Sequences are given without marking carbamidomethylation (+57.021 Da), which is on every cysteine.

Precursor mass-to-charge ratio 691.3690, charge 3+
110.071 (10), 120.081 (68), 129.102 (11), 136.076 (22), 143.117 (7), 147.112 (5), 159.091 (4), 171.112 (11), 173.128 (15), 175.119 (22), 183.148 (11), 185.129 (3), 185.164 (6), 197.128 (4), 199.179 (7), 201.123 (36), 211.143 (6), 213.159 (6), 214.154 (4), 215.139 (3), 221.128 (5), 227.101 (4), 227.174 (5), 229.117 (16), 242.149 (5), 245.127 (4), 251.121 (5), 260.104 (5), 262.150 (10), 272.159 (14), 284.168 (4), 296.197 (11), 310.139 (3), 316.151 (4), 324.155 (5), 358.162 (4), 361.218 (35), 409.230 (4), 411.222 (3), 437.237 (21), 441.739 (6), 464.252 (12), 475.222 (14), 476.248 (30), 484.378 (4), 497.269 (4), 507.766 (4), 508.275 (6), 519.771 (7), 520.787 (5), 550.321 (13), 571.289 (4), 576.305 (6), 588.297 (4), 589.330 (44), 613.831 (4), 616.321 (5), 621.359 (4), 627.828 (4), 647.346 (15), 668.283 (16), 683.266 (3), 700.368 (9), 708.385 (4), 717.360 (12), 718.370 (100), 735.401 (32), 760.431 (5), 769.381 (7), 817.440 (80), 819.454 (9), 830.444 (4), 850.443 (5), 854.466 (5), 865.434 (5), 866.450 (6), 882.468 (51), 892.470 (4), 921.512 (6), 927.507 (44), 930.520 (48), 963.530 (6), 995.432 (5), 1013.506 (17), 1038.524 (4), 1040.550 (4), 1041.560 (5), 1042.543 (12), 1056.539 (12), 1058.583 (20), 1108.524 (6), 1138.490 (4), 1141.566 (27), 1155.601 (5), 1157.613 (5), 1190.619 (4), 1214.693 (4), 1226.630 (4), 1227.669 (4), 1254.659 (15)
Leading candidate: LPPEIANFMQLVELDVSR selected as M+1 [90%]
PTMs: none
Intensity explained: 64%
Observed mass: 2071.085 Da (M+1 peak)
Order not fixed by the main ion series: L1-P2, P3-E4
Fragment ions: 175.119 (y(1)), 262.150 (y(2)), 361.218 (y(3)), 476.248 (y(4)), 589.330 (y(5)), 718.370 (y(6)), 817.440 (y(7)), 930.520 (y(8)), 1058.583 (y(9)), 211.143 (b(2)), 437.237 (b(4)), 550.321 (b(5)), 621.359 (b(6)), 735.401 (b(7)), 882.468 (b(8)), 1013.506 (b(9)), 1141.566 (b(10)), 1254.659 (b(11)), 245.127 (y(2)-NH3), 700.368 (y(6)-H2O), 1041.560 (y(9)-NH3), 520.787 (y(9)-H2O 2+), 717.360 (y(12)-NH3 2+), 865.434 (b(8)-NH3), 183.148 (a(2)), 185.129 (int(IA)), 185.164 (int(LV-CO)), 201.123 (int(VE-CO)), 213.159 (int(LV)), 214.154 (int(QL-CO)), 227.101 (int(PE)), 229.117 (int(VE)), 242.149 (int(QL)), 260.104 (int(MQ)), 324.155 (int(PPE)), 358.162 (int(ELD)), 411.222 (int(PEIA)), 508.275 (int(PPEIA)), 120.081 (immonium F)

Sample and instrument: Derived from Homo sapiens. Protein cleavage by trypsin. Tandem mass spectra were obtained by HCD.